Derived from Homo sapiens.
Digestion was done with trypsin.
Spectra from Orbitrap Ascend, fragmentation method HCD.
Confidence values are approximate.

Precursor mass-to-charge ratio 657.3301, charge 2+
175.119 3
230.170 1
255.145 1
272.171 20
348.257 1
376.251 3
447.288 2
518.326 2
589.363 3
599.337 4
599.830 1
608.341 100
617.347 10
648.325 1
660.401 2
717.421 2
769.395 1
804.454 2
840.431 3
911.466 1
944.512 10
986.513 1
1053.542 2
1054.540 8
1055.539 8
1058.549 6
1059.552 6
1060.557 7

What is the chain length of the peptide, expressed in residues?
It contains 11 residues.

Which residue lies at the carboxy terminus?
Arginine, R.

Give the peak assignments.
m/z 175.12: y1
m/z 272.17: y2
m/z 376.25: b1
m/z 447.29: b2
m/z 518.33: b3
m/z 589.36: b4
m/z 660.40: b5
m/z 717.42: b6
m/z 804.45: b7
m/z 255.15: y2-17
m/z 769.40: y9-98
m/z 840.43: y10-98
m/z 944.51: b9-98
m/z 348.26: a1
m/z 608.34: parent-98^2
m/z 648.33: parent-18^2

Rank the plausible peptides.
(+304.21)-AAAAAGSAS(+79.97)PR
Match probability: 98%